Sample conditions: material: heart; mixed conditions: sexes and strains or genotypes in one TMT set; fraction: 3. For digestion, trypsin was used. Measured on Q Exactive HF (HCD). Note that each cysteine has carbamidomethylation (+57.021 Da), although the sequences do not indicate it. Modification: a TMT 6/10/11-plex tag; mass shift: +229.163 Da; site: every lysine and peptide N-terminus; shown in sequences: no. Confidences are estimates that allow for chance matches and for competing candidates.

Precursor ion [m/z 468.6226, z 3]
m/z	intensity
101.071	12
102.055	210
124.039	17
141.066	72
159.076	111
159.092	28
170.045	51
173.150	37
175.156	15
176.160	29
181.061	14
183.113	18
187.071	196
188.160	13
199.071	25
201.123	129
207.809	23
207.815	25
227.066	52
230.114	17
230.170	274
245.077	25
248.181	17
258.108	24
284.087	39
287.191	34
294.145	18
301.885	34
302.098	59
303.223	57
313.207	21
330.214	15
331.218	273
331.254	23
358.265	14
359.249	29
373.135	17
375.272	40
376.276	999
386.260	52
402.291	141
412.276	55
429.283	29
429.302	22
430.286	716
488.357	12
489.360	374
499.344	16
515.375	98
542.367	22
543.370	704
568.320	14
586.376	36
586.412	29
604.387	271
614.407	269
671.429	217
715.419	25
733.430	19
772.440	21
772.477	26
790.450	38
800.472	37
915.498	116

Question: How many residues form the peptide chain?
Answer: 9 residues long.

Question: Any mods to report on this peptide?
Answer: Modifications to report: none.

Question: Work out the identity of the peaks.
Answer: [(376.276, "y1 +K"), (489.360, "y2 +L"), (604.387, "y3 +D"), (733.430, "y4 +E"), (790.450, "y5 +G"), (331.218, "b1 +T"), (430.286, "b2 +V"), (543.370, "b3 +L"), (614.407, "b4 +A"), (671.429, "b5 +G"), (800.472, "b6 +E"), (915.498, "b7 +D"), (358.265, "y1-H2O"), (359.249, "y1-NH3"), (586.376, "y3-H2O"), (715.419, "y4-H2O"), (772.440, "y5-H2O"), (412.276, "b2-H2O"), (303.223, "a1"), (402.291, "a2"), (515.375, "a3"), (586.412, "a4"), (772.477, "a6"), (159.076, "int GE-CO"), (187.071, "int GE"), (227.066, "int ED-H2O"), (245.077, "int ED"), (258.108, "int AGE"), (284.087, "int GED-H2O"), (302.098, "int GED"), (373.135, "int AGED"), (102.055, "E immonium"), (230.170, "intact tag")]

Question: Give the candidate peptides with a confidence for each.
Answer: TVLAGEDLK (almost certain, 99%)

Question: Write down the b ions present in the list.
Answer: b1, b2, b3, b4, b5, b6 and b7.